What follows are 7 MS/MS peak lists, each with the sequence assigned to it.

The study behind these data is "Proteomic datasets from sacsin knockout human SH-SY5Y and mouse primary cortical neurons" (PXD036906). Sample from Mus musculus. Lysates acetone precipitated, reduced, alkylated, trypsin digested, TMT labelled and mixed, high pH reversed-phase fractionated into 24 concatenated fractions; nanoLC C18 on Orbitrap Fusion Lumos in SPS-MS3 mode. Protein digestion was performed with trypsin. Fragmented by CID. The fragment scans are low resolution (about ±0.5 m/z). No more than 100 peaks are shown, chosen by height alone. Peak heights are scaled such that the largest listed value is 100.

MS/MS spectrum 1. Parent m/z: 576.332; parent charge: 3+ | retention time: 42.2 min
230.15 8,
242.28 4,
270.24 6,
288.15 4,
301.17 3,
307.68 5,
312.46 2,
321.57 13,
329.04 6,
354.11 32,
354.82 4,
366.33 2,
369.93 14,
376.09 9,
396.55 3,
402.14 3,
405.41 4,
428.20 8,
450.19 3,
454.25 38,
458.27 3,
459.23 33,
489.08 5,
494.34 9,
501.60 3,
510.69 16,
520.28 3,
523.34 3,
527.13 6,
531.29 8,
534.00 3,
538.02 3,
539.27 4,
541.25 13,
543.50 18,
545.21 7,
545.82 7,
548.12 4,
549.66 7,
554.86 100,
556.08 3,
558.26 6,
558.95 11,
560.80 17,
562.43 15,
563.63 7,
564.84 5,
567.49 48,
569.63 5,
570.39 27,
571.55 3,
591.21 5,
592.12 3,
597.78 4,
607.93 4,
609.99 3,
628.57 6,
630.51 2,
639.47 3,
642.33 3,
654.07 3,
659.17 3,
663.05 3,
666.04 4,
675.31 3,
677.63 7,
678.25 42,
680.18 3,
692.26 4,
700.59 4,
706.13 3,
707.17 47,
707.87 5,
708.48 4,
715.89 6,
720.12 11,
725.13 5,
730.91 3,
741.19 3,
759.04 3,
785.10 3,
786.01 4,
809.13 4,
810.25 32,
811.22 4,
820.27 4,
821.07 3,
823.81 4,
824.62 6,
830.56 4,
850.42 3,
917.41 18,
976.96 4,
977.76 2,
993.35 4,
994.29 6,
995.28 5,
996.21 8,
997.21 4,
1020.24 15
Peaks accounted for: 321.57 [b_4++], 329.04 [b_1], 354.11 [y_6++], 454.25 [b_7++], 459.23 [y_8++], 510.69 [b_8++], 539.27 [y_4], 543.50 [y_10++], 545.21 [b_3], 558.95 [b_9++], 570.39 [precursor-H2O+++], 642.33 [b_4], 707.17 [y_6], 720.12 [b_12++], 810.25 [b_6], 811.22 [b_6 13C], 820.27 [y_7], 917.41 [y_8], 1020.24 [b_8]
Call: [+229.1629]-VESPPAPLPAHLNR
Conf.: 99%

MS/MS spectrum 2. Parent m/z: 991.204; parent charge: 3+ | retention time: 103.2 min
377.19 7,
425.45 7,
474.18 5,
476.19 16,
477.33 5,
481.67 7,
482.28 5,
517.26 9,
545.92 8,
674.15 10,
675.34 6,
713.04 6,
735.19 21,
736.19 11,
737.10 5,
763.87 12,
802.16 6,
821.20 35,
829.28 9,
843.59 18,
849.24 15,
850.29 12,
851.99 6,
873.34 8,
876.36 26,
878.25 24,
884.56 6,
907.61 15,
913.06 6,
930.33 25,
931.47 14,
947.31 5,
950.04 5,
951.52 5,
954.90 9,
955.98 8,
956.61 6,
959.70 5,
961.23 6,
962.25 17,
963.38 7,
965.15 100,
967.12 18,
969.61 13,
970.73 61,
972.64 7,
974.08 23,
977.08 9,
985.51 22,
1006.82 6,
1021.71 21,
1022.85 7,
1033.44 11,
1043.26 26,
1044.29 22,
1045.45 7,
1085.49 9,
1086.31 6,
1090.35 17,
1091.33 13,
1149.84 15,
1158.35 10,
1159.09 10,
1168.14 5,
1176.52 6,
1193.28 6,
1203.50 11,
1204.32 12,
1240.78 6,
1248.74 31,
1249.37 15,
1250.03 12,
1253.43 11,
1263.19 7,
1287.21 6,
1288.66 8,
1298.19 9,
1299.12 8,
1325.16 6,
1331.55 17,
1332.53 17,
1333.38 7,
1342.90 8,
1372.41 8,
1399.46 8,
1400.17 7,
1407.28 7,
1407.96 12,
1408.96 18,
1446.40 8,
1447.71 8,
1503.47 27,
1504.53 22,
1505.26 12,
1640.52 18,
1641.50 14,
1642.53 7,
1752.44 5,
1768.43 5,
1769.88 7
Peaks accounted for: 474.18 [y_4], 476.19 [b_2], 477.33 [b_2 13C], 674.15 [y_6], 735.19 [b_11++], 802.16 [y_7], 821.20 [y_15++], 843.59 [b_13++], 849.24 [b_5], 873.34 [y_8], 907.61 [b_14++], 930.33 [y_9], 931.47 [y_9 13C], 962.25 [b_6], 963.38 [b_6 13C], 965.15 [b_15++], 969.61 [y_18++], 1021.71 [b_16++], 1033.44 [b_7], 1043.26 [y_10], 1044.29 [y_10 13C], 1085.49 [b_18++], 1090.35 [b_8], 1091.33 [b_8 13C], 1149.84 [b_19++], 1158.35 [y_11], 1203.50 [b_9], 1248.74 [y_23++], 1249.37 [b_21++], 1298.19 [y_24++], 1331.55 [b_10], 1332.53 [b_10 13C], 1342.90 [b_23++], 1399.46 [b_24++], 1446.40 [y_13], 1503.47 [y_14], 1504.53 [y_14 13C], 1640.52 [y_15], 1641.50 [y_15 13C]
Call: [+229.1629]-FVPYLIAGIQHGC[+57.0215]QDIGAQSLSVLR
Conf.: 99%

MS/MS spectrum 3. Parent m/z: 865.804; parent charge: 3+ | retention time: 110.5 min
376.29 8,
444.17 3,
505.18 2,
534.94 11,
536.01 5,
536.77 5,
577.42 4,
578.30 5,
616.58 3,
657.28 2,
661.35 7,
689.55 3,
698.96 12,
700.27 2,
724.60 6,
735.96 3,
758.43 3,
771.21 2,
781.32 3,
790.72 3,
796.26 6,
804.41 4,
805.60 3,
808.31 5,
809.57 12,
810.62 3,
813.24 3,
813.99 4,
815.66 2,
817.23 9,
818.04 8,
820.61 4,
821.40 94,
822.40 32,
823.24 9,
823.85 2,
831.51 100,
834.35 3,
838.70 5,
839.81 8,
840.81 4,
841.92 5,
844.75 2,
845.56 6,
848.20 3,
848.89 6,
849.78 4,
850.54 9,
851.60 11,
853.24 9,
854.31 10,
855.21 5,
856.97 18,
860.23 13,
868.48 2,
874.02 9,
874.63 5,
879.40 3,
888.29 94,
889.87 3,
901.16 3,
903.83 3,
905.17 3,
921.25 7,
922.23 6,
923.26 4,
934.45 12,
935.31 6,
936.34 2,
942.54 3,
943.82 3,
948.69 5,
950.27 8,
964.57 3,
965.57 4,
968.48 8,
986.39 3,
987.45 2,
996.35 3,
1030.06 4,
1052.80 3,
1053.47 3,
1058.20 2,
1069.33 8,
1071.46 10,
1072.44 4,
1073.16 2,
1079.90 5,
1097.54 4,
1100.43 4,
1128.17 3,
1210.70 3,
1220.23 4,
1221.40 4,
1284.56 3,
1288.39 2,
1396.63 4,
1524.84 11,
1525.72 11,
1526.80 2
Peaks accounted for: 376.29 [y_1], 534.94 [b_7++], 577.42 [y_3], 661.35 [b_4], 698.96 [b_10++], 808.31 [b_5], 821.40 [y_5], 822.40 [y_5 13C], 831.51 [b_12++], 888.29 [b_13++], 934.45 [y_6], 935.31 [y_6 13C], 1071.46 [y_7], 1072.44 [y_7 13C], 1396.63 [b_10], 1524.84 [b_11], 1525.72 [b_11 13C]
Call: [+229.1629]-TSQDFLFSQLQHLPFSNK[+229.1629]
Conf.: 99%

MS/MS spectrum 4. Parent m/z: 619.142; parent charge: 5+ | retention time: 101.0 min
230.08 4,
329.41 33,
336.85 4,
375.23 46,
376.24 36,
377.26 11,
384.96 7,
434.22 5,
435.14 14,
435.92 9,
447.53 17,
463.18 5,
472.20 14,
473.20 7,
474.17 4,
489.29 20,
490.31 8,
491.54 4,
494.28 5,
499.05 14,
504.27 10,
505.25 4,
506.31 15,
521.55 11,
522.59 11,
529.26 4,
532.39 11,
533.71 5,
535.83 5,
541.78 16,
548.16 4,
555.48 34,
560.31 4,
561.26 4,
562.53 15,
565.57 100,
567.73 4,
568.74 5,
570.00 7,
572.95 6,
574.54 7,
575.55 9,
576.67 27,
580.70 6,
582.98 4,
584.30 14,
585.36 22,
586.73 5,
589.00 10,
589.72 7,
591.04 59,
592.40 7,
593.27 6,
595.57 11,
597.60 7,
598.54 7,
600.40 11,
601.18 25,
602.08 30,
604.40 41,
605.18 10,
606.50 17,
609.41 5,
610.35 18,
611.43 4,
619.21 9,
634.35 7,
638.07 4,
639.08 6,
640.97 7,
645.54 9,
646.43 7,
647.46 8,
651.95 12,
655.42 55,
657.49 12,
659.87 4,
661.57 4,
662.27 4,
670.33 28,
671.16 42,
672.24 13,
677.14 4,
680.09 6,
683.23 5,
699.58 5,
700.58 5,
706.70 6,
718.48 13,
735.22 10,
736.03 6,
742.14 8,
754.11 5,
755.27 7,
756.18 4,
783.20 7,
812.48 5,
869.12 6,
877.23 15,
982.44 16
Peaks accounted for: 329.41 [y_4++], 472.20 [y_2-NH3], 489.29 [y_2], 490.31 [y_2 13C], 529.26 [b_3], 555.48 [b_9++], 560.31 [y_3], 565.57 [y_8++], 591.04 [b_10++], 600.40 [b_4], 655.42 [b_11++], 657.49 [y_4], 670.33 [y_10++], 671.16 [b_5], 672.24 [b_5 13C], 735.22 [b_12++ or y_11++], 877.23 [b_15++]
Call: [+229.1629]-SLVAAPVEIAEC[+57.0215]GPEPIPYPDPALK[+229.1629]
Conf.: 99%

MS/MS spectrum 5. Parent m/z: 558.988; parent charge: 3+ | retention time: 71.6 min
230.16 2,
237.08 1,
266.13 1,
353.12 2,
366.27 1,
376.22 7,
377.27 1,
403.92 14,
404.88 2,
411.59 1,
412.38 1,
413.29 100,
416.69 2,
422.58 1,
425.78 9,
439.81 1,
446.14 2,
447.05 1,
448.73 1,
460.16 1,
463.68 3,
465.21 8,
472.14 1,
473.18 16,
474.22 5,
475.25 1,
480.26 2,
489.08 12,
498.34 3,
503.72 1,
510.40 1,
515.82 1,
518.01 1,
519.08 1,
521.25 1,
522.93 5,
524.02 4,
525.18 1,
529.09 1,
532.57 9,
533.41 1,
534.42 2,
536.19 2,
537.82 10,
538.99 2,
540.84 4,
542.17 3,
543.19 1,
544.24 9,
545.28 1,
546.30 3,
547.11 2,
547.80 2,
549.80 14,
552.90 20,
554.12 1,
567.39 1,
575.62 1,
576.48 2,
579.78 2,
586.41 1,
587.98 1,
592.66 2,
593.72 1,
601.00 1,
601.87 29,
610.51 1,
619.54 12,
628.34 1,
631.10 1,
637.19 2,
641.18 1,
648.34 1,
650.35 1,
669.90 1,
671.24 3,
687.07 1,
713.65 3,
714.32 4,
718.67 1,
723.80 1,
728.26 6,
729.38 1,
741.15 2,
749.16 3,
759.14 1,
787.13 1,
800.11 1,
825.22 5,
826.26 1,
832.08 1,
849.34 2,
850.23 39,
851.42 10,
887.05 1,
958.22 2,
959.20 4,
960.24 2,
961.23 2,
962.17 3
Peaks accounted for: 403.92 [b_2], 404.88 [b_2 13C], 413.29 [y_6++], 416.69 [b_6-H2O++], 425.78 [b_6++], 463.68 [y_7++], 465.21 [b_7-H2O++], 473.18 [y_2], 489.08 [a_3], 542.17 [y_3-H2O], 543.19 [y_3-H2O 13C], 552.90 [precursor-H2O+++], 601.87 [b_10++], 728.26 [y_5], 729.38 [y_5 13C], 749.16 [b_5], 825.22 [y_6], 826.26 [y_6 13C], 850.23 [b_6], 851.42 [b_6 13C]
Call: [+229.1629]-SSITMTPPASPK[+229.1629]
Conf.: 99%

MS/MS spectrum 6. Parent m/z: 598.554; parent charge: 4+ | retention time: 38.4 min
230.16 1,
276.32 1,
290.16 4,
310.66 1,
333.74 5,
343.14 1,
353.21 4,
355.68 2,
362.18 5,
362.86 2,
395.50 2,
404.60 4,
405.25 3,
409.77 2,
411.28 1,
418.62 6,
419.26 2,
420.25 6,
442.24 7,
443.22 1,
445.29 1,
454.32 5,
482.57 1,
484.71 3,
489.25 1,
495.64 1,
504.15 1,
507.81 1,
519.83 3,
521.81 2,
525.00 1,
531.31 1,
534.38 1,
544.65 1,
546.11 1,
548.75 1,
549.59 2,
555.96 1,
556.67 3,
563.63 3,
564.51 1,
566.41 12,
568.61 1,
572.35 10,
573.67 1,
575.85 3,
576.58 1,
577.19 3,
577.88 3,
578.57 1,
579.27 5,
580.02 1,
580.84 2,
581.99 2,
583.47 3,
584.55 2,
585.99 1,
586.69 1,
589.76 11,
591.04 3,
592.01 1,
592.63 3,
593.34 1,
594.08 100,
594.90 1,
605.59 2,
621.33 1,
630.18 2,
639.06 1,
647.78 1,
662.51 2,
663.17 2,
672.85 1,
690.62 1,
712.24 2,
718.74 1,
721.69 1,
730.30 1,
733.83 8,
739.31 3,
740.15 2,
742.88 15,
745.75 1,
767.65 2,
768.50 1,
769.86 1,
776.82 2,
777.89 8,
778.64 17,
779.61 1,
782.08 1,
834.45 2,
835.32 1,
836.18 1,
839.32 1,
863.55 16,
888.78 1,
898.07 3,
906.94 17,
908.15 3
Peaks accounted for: 442.24 [b_2], 443.22 [b_2 13C], 579.27 [b_3], 594.08 [precursor-H2O++++], 742.88 [y_11++], 778.64 [y_12++], 863.55 [y_14++], 906.94 [y_15++]
Call: [+229.1629]-IVHSGLAC[+57.0215]NIEEERYSER
Conf.: 99%

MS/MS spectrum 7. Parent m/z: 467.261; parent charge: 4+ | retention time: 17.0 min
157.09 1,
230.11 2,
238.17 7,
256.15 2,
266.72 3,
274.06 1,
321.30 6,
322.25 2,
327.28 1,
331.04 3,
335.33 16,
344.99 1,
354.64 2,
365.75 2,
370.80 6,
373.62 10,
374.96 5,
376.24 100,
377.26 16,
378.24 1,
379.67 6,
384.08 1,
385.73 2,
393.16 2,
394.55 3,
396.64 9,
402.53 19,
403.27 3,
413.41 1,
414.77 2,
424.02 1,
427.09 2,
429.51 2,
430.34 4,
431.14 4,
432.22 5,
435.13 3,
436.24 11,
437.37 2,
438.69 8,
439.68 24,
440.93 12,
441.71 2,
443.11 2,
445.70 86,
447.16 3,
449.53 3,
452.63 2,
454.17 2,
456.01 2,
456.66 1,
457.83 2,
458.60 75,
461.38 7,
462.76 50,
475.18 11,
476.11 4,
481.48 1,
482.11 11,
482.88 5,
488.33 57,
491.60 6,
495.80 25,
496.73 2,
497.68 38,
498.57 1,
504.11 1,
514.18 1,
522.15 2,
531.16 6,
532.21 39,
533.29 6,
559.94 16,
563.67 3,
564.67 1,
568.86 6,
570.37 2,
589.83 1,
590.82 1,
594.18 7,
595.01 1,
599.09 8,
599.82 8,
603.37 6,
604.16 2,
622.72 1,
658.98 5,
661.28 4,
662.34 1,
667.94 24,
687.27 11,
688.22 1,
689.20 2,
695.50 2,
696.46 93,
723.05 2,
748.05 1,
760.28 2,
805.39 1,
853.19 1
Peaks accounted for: 335.33 [b_5++], 373.62 [b_10+++], 376.24 [y_1], 377.26 [y_1 13C], 402.53 [b_11+++], 438.69 [y_7++], 439.68 [y_11-H2O+++ or b_12-H2O+++], 445.70 [y_11+++ or b_12+++], 447.16 [a_3], 462.76 [precursor-H2O++++], 475.18 [b_3 or y_2], 495.80 [b_8++], 497.68 [b_14+++], 532.21 [b_4 or y_3], 559.94 [b_10++], 563.67 [y_9++], 603.37 [b_11++], 661.28 [y_4], 662.34 [y_4 13C], 667.94 [y_11++ or b_12++], 687.27 [b_13-H2O++ or y_12-H2O++], 696.46 [y_12++ or b_13++]
Call: [+229.1629]-STGGHALHAGSEGVK[+229.1629]
Conf.: 99%